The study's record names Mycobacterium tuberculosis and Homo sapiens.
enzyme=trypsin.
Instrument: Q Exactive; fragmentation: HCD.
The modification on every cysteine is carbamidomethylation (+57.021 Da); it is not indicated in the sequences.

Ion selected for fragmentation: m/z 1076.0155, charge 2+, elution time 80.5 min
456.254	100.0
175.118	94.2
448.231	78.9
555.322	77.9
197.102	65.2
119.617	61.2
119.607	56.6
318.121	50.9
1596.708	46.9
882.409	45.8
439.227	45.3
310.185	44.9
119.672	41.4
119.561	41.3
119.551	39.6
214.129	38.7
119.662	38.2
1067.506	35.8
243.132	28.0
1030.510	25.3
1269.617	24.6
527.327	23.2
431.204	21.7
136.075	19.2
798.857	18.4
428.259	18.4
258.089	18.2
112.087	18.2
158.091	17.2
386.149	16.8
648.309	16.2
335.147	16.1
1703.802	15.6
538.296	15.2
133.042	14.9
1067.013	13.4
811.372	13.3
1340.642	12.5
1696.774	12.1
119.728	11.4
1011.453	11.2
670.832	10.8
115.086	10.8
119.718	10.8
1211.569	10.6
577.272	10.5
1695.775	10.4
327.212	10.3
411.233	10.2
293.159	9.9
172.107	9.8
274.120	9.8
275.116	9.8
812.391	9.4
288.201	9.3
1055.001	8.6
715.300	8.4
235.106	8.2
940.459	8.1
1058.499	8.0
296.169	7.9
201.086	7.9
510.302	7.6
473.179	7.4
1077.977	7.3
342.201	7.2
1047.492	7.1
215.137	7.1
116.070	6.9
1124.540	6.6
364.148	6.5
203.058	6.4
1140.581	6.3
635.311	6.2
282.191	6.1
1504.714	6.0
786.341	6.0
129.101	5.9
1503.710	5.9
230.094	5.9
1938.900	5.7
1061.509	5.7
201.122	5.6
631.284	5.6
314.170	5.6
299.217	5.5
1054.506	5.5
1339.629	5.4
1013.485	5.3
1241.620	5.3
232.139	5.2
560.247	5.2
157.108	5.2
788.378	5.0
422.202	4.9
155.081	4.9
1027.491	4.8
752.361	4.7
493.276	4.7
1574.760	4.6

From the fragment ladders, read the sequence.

For the precursor at m/z 1076.0155 in charge state 2+, the neutral mass is 2150.016 Da.

The y ladder begins at 19.018 (water plus a proton) and is read from the C-terminus:
y1 175.118: +156.100 = R
y2 335.147: +160.029 = C(+57.02)
y3 448.231: +113.084 = L/I
y4 577.272: +129.041 = E
y5 648.309: +71.037 = A
y6 811.372: +163.063 = Y
y7 882.409: +71.037 = A
y8 1011.453: +129.044 = E
y9 1124.540: +113.087 = L/I
y10 1211.569: +87.029 = S
y11 1339.629: +128.060 = Q
y13 1596.708: +257.079 = a gap (could be C(+57.02) + P, in either order)
y14 1695.775: +99.067 = V
The last y ion falls 455.25 short of MH+, which corresponds to an unassigned stretch

Here is the b series, read from the N-terminus and starting from a proton (1.007):
b2 214.129: +213.122 = a gap (could be G + R, or N + V, in either order)
b3 327.212: +113.083 = L/I
b4 456.254: +129.042 = E
b5 555.322: +99.068 = V
b 940.459: +385.137 = an unassigned stretch
b 1027.491: +87.032 = S
b 1140.581: +113.090 = L/I
b 1269.617: +129.036 = E
b 1340.642: +71.025 = A
b 1503.710: +163.068 = Y
b 1574.760: +71.050 = A
b 1703.802: +129.042 = E
Between the last b ion and the whole peptide (MH+ - H2O): 429.21 = an unassigned stretch

These singly charged ions give only part of the sequence: (213.122 Da)LEV(257.079 Da)QSLEAYAELCR. Each L may be isoleucine.

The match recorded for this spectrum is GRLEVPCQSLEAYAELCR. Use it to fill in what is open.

213.122: GR, 213.123 by calculation
257.079: PC[Carbamidomethyl], 257.083 by calculation
Whole peptide: calculated 2150.025 Da, measured 2150.016.

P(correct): 99%
Peak labels:
112.09 immonium R-NH3
133.04 immonium C(cam)
136.08 immonium Y
157.11 y1-H2O
158.09 y1-NH3
175.12 y1
197.10 b2-NH3
201.09 int. EA
201.12 int. SL
214.13 b2
215.14 int. LE-CO
230.09 int. PC-CO
235.11 int. AY
243.13 int. LE
258.09 int. PC
274.12 int. LC
299.22 a3
310.19 b3-NH3
314.17 int. LEA
318.12 y2-NH3
327.21 b3
335.15 y2
342.20 int. LEV
364.15 int. EAY
386.15 int. PCQ
428.26 a4
431.20 y3-NH3
439.23 b4-NH3
448.23 y3
456.25 b4
473.18 int. PCQS
527.33 a5
538.30 b5-NH3
555.32 b5
560.25 y4-NH3
577.27 y4
631.28 y5-NH3
635.31 b11²⁺
648.31 y5
670.83 b12²⁺
715.30 int. PCQSLE
752.36 b13²⁺
798.86 y13²⁺
811.37 y6
882.41 y7
940.46 b8
1011.45 y8
1027.49 b9
1067.01 p-H2O²⁺
1067.51 p-NH3²⁺
1124.54 y9
1140.58 b10
1211.57 y10
1241.62 a11
1269.62 b11
1339.63 y11
1340.64 b12
1503.71 b13
1504.71 b13 13C
1574.76 b14
1596.71 y13
1695.78 y14
1696.77 y14 13C
1703.80 b15